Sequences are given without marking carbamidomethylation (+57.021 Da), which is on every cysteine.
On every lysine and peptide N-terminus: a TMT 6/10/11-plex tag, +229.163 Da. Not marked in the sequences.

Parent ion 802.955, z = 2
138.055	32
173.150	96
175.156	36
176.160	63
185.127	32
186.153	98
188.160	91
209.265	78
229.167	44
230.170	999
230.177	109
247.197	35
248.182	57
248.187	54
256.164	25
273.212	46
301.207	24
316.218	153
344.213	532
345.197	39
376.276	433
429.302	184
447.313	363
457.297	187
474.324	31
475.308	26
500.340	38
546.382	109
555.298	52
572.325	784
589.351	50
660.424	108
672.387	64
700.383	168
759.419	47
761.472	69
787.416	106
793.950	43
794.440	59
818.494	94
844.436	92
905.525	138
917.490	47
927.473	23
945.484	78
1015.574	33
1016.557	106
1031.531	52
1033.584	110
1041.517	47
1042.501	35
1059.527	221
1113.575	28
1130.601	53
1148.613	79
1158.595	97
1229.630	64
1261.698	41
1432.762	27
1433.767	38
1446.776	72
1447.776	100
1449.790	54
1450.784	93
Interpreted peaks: 230.17 [intact tag], 316.22 [a1], 344.21 [b1], 376.28 [y1], 429.30 [a2], 447.31 [y2], 457.30 [b2], 546.38 [y3], 555.30 [b3-NH3], 572.33 [b3], 660.42 [y4], 672.39 [a4], 700.38 [b4], 759.42 [a5], 761.47 [y5], 787.42 [b5], 793.95 [precursor-H2O(2+)], 794.44 [precursor-NH3(2+)], 818.49 [y6], 844.44 [b6], 905.53 [y7], 917.49 [a7], 927.47 [b7-H2O], 945.48 [b7], 1015.57 [y8-H2O], 1016.56 [y8-NH3], 1031.53 [a8], 1033.58 [y8], 1041.52 [b8-H2O], 1042.50 [b8-NH3], 1059.53 [b8], 1130.60 [y9-H2O], 1148.61 [y9], 1158.60 [b9], 1229.63 [b10], 1261.70 [y10]
Peptide call: NLDQSGTNVAK (high)
Modifications: only the fixed ones; Intensity explained: 79%; Bonds covered: 10 of 10; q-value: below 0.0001; From protein: Apolipoprotein L2 (APOL2, Q9BQE5); Protein positions: 183-193; Organism: Homo sapiens; Residues the ladder does not order: none

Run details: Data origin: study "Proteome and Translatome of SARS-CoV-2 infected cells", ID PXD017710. Source species: Homo sapiens. Recorded for this sample: run type: fraction series; material: cells; fraction: 4. Digestion enzyme: trypsin. Mass spectrometer: Q Exactive HF. Fragmentation method: HCD.